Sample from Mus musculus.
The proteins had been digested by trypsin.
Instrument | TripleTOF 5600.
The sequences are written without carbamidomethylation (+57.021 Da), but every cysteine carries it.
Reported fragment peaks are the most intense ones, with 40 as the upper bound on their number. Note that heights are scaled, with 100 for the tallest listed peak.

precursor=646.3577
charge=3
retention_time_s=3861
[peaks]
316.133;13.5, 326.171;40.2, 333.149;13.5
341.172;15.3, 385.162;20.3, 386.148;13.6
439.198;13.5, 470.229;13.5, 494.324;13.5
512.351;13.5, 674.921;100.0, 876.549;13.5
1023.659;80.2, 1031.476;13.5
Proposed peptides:
1. [-17.0265]-QGFCIPVEPGKPGLLLTK (prob. 0.60)
Measured neutral mass: 1936.051 Da
Identified fragments: 674.921 = y13++ | 1023.659 = y10+ | 326.171 = int(PVE) | 316.133 = b3+